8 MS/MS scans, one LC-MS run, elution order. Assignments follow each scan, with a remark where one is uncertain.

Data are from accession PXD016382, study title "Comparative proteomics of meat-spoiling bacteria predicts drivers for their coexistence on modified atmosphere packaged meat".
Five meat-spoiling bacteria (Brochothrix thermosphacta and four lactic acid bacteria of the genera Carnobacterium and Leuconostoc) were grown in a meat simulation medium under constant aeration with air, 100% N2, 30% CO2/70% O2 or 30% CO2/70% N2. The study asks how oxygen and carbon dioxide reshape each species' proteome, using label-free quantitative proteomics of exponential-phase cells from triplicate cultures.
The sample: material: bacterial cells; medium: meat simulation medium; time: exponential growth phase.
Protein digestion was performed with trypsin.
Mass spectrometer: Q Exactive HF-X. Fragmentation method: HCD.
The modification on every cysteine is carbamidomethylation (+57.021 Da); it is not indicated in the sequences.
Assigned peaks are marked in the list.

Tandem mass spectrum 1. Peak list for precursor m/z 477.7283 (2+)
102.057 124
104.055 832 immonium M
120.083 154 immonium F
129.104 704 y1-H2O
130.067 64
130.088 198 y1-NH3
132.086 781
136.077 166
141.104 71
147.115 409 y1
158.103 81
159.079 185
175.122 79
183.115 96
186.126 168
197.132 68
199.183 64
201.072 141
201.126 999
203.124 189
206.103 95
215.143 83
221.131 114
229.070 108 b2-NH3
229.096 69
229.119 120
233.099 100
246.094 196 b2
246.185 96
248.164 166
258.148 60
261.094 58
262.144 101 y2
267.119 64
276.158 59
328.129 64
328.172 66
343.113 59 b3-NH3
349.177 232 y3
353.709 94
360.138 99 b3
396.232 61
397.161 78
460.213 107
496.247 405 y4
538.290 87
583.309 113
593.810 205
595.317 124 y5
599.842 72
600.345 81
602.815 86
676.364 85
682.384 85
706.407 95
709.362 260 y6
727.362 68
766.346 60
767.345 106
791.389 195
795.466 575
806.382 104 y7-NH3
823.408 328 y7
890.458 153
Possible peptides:
1) MNNVFSDK 99%
Calculated mass: 953.4277 Da; Precursor mass error: +15.1 ppm; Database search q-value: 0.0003; Source protein: Aldo/keto reductase (ytbE, A0A1D2LK16); Location: 1-8; Taxon: Brochothrix thermosphacta; Order not shown by the fragments: none

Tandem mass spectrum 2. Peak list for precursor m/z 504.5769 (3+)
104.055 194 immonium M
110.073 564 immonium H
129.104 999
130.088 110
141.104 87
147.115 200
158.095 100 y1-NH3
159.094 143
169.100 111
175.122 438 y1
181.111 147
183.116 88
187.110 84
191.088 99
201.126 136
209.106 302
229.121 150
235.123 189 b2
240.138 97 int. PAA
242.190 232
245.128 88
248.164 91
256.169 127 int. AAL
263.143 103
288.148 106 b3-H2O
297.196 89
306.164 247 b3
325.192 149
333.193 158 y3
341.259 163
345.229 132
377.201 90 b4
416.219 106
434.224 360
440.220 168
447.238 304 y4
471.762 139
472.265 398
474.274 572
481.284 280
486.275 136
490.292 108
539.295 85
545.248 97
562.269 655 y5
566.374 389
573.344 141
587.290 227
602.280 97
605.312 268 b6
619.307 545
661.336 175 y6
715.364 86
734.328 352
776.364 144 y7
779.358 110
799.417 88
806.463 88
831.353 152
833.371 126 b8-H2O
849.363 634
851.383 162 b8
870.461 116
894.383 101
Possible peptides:
1) HPAALDMDVDNTGR 99%
Calculated mass: 1510.6834 Da; Precursor mass error: +16.8 ppm; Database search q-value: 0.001; Source protein: Formate--tetrahydrofolate ligase (fhs, A0A2X0RNJ5); Location: 540-553; Taxon: Brochothrix thermosphacta; Order not shown by the fragments: H1-P2, L5-D6, T12-G13

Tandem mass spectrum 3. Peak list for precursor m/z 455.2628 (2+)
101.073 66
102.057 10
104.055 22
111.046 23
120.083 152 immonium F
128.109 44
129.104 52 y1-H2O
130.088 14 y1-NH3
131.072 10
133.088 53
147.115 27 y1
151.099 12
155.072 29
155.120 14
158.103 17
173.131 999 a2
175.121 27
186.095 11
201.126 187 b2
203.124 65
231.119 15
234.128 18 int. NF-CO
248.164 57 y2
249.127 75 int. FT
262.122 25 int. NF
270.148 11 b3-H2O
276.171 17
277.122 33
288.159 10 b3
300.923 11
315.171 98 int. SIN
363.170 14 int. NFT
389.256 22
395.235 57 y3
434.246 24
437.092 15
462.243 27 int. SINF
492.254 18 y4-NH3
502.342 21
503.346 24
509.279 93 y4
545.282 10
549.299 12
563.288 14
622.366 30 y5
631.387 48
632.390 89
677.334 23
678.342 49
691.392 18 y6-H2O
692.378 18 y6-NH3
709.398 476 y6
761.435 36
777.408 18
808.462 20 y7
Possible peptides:
1) TVSINFTK 99%
Calculated mass: 908.4967 Da; Precursor mass error: +15.7 ppm; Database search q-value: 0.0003; Order not shown by the fragments: none

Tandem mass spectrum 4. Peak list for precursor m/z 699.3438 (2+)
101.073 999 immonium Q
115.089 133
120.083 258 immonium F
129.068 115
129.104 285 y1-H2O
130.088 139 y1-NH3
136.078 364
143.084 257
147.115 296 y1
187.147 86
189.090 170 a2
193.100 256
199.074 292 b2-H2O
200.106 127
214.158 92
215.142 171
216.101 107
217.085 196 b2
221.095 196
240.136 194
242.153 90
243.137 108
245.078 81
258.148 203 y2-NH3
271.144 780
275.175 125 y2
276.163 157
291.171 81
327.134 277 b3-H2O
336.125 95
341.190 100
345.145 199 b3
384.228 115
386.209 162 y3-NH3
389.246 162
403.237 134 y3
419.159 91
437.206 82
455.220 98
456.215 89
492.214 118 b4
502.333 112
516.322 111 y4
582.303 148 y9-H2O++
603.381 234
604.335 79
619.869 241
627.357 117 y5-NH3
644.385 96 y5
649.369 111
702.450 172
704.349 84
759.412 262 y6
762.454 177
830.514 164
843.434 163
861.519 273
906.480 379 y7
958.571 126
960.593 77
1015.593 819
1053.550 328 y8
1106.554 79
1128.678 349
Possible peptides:
1) DTQFFDQIQQK 90%
Calculated mass: 1396.6623 Da; Precursor mass error: +7.7 ppm; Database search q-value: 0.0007; Source protein: DNA primase (dnaG, A0A2X0PY11); Location: 479-489; Taxon: Brochothrix thermosphacta; Order not shown by the fragments: D1-T2
Another precursor seems to contribute: AAQLGQQVTLIEK (2+), giving b2 = 143.08, b3 = 271.14, b4 = 384.23, y3 = 389.25, y4 = 502.33, y5 = 603.38, y6 = 702.45, y7 = 830.51, y8 = 958.57, y9 = 1015.59, y10 = 1128.68

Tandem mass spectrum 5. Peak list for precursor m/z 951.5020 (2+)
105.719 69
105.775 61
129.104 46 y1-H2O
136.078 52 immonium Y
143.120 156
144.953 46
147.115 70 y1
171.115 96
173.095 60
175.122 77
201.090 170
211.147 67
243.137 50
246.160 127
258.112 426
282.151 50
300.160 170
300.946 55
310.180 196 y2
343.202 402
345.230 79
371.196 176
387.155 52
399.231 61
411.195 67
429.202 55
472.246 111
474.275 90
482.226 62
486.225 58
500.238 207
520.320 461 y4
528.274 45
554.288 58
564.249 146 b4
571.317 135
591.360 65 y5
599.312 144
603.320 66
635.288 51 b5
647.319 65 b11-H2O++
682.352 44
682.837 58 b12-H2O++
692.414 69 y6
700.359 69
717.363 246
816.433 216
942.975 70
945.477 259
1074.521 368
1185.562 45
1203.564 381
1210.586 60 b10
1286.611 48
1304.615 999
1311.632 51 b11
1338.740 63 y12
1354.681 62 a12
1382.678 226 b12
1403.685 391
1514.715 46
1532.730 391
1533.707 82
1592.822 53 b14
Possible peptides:
1) YREDAPYTTITAPLYK 90%
Calculated mass: 1900.9571 Da; Precursor mass error: +17.0 ppm; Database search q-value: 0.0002; Source protein: asparagine synthase (glutamine-hydrolyzing) (asnB, A0A1D2LRT6); Location: 442-457; Taxon: Brochothrix thermosphacta; Order not shown by the fragments: Y1-D4, P6-I10, P13-L14
Another precursor seems to contribute: AEGIEVTEEEVNEEVAR (2+), giving y1 = 175.12, b2 = 201.09, y2 = 246.16, b3 = 258.11, y3 = 345.23, b4 = 371.20, y4 = 474.28, b5 = 500.24, b6 = 599.31, y5 = 603.32, b7 = 700.36, y6 = 717.36, y7 = 816.43, y8 = 945.48, y9 = 1074.52, y10 = 1203.56, y11 = 1304.62, y12 = 1403.69, y13 = 1532.73

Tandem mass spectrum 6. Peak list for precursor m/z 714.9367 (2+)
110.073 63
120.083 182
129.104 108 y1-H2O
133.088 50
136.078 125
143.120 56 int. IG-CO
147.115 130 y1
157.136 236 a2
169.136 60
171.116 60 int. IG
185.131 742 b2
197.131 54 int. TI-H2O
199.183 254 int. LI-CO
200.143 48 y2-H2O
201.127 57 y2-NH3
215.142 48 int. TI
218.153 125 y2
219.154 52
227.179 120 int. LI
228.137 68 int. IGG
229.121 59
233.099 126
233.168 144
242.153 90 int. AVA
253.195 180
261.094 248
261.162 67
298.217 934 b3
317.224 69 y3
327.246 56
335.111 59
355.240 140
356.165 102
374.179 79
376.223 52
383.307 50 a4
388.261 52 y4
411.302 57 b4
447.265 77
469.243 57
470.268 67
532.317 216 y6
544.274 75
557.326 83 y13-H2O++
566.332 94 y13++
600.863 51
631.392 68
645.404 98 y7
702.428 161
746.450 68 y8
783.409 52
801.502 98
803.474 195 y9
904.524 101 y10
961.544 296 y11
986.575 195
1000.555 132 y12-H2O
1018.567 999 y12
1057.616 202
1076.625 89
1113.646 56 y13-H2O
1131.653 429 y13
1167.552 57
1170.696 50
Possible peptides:
1) ALIIGGTGTIGSAVAK 99%
Calculated mass: 1427.8348 Da; Precursor mass error: +16.8 ppm; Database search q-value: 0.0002; Order not shown by the fragments: A1-L2, G11-S12
Another precursor seems to contribute: EMIAGQVAALATQK (2+), giving b2 = 261.09, b3 = 374.18, y3 = 376.22, y4 = 447.27, y7 = 702.43, y10 = 986.58, y11 = 1057.62, y12 = 1170.70

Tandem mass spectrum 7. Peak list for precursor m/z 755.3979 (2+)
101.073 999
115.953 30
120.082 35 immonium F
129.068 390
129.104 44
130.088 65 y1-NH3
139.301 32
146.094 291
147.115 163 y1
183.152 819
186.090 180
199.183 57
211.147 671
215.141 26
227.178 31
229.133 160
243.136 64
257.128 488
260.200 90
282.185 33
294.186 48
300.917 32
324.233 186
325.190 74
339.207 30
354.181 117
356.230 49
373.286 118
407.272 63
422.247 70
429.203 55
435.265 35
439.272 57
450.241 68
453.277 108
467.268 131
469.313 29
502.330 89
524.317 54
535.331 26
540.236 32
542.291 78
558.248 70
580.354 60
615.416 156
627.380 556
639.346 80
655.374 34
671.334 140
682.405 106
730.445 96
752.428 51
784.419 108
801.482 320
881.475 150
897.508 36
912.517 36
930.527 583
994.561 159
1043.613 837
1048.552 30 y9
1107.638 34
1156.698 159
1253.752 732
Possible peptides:
1) FGGSICETLIDLGK 60%

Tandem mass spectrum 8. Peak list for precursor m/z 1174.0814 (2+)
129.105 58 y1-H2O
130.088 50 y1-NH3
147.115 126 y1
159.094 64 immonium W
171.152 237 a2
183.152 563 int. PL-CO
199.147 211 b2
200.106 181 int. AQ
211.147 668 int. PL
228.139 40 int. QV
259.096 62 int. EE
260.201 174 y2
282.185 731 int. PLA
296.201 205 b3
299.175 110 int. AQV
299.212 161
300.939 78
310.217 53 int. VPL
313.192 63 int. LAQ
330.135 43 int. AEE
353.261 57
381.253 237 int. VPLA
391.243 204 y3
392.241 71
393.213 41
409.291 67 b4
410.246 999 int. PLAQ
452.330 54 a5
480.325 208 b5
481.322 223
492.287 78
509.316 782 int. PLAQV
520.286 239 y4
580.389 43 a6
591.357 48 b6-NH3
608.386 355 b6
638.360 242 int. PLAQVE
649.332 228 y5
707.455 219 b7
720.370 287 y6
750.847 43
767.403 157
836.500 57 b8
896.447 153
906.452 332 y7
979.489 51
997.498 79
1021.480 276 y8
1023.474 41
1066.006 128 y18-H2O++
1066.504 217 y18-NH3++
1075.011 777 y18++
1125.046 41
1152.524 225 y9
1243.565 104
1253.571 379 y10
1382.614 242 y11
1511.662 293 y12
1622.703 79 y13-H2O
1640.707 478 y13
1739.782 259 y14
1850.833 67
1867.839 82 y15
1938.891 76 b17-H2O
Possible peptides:
1) VVPLAQVEEETMDWAEEMLK 99%
Calculated mass: 2346.1123 Da; Precursor mass error: +15.3 ppm; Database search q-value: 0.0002; Source protein: 1,4-dihydroxy-2-naphthoyl-CoA synthase (menB, A0A1D2LP08); Location: 192-211; Taxon: Brochothrix thermosphacta; Order not shown by the fragments: none